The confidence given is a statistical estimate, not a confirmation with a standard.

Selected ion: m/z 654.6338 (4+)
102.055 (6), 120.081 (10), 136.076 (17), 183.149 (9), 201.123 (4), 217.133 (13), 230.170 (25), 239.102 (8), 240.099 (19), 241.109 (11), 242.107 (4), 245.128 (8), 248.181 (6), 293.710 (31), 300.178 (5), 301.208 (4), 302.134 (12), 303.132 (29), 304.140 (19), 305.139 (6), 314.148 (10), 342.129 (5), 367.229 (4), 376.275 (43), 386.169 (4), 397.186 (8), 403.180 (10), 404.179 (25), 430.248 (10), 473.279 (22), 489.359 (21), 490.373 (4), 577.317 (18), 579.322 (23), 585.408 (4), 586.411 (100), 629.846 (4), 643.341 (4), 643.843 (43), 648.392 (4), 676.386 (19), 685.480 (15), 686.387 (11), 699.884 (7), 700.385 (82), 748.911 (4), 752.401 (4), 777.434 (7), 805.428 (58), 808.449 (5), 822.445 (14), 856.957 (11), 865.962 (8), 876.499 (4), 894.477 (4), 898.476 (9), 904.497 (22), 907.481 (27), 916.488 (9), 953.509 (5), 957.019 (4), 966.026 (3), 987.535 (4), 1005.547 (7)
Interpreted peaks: 102.055 = immonium E, 120.081 = immonium F, 201.123 = internal-TV, 217.133 = internal-PF-CO, 230.170 = tag ion, 245.128 = internal-PF, 293.710 = y3++, 342.129 = internal-PDE, 376.275 = y1, 473.279 = b4++, 489.359 = y2, 579.322 = b6++, 586.411 = y3, 643.843 = b7++, 685.480 = y4, 700.385 = b8++, 748.911 = b9++, 822.445 = b10++, 856.957 = b11-H2O++, 865.962 = b11++, 907.481 = b12-H2O++, 916.488 = b12++, 957.019 = b13-H2O++, 966.026 = b13++
Likeliest peptide: (+229.16)-TC(+57.02)PK(+229.16)PDELPFSTVVPLK(+229.16)
Estimated probability: 0.99
PTMs: a TMT 6/10/11-plex tag on the N-terminus, carbamidomethylation on C2, a TMT 6/10/11-plex tag on K4 and a TMT 6/10/11-plex tag on K17 | Error: +1.8 ppm | Backbone bonds with an ion: 12 of 16 | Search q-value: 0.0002 | Measured neutral mass: 2614.506 Da | Residues the ladder does not order: T1-K4, P5-D6

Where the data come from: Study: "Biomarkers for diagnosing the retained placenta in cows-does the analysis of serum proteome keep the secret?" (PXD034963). The sample comes from Bos taurus. The proteins had been digested by trypsin. Data were collected on Q Exactive.